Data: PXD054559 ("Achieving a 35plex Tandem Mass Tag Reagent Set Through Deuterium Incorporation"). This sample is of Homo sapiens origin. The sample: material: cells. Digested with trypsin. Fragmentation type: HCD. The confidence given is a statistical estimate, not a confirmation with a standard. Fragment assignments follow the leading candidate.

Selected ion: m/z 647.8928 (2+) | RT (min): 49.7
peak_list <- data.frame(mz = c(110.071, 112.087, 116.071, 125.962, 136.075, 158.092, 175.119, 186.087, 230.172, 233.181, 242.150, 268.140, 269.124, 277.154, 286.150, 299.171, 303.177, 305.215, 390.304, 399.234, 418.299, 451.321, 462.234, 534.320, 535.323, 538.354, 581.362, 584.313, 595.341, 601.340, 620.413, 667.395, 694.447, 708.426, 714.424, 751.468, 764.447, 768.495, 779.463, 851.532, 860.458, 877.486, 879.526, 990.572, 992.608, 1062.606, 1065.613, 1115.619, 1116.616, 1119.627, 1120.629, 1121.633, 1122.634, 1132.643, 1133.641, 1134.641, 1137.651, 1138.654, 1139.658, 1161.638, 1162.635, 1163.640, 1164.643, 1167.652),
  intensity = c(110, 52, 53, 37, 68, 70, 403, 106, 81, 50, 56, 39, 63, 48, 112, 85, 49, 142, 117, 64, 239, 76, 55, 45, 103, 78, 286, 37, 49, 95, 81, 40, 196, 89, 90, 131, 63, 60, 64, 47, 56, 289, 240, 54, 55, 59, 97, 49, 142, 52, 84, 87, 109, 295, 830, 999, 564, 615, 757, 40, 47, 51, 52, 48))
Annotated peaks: y1 175.119, y7 877.486, b2 581.362, b5 879.526, b1 418.299, b3 694.447, whole tag 305.215, b4 751.468, a1 390.304, y2-NH3 286.150, y5 601.340, y6 714.424, int. LGQ 299.171, y1-NH3 158.092, immonium Y 136.075, y3-NH3 399.234, y7-NH3 860.458, int. YLGQ 462.234, b6 992.608, immonium R-NH3 112.087, y2 303.177, a5 851.532, y5-NH3 584.313
Best candidate: [TMTpro]-IYLGQLQR (confident, 99%)
Elemental formula: C53[13C]7H100N14[15N]2O15 | Monoisotopic mass: 1293.7730 Da | Species: Homo sapiens | Precursor neutral mass: 1293.771 Da | Residues whose order the peaks leave open: none